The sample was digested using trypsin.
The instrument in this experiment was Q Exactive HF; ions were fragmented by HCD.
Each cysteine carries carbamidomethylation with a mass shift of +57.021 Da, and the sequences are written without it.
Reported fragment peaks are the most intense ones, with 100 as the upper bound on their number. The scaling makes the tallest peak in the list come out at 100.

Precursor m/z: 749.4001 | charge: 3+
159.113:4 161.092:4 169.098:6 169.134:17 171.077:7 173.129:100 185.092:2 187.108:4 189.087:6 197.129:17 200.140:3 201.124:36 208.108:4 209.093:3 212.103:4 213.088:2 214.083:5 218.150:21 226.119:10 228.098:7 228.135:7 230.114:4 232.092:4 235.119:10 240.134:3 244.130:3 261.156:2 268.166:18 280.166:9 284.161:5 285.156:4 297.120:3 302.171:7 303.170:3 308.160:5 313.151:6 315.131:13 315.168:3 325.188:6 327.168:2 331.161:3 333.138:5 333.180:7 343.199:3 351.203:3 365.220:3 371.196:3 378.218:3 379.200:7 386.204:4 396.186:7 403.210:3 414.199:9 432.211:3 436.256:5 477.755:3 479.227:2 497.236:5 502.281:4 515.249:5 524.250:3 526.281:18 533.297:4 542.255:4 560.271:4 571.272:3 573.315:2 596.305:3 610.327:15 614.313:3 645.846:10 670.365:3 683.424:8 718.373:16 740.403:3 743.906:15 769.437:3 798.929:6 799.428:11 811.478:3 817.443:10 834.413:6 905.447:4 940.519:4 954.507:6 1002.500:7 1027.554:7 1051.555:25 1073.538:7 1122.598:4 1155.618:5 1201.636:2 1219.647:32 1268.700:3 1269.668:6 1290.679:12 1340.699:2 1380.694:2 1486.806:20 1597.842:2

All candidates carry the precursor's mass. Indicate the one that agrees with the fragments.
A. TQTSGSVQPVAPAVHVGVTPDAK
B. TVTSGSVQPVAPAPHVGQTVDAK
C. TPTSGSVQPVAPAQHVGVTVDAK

B

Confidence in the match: 99%
Matched peaks:
173.129,a2
201.124,b2
1219.647,y12
1051.555,y10
218.150,y2
1486.806,y15
268.166,internal PVA
526.281,y10²⁺
197.129,internal PV
169.134,internal PV-CO
718.373,y7
610.327,y12²⁺
743.906,y15²⁺
1290.679,y13
799.428,y8-H2O
645.846,y13²⁺
235.119,internal PH
226.119,internal QP
817.443,y8
171.077,internal TS-H2O
302.171,b3
228.135,internal VQ
333.180,y3
1027.554,b11
189.087,internal TS
325.188,internal VQP
954.507,y9
169.098,internal AP
798.929,y16-H2O²⁺
284.161,b3-H2O
436.256,internal PVAPA
214.083,internal SGS-H2O
515.249,b6-H2O
161.092,internal TS-CO
159.113,internal SV-CO
1122.598,y11
533.297,y5
212.103,internal QT-H2O
386.204,internal VGQT
230.114,internal QT
232.092,internal SGS
502.281,internal PAPHV
187.108,internal SV
285.156,internal VGQ
477.755,y9²⁺
240.134,internal APA
403.210,internal PAPH
200.140,y2-H2O
331.161,internal SGSV
371.196,b4-H2O
365.220,internal PVAP
315.168,y3-H2O
244.130,internal GSV
614.313,b7-H2O
1201.636,y12-H2O
1597.842,y16-NH3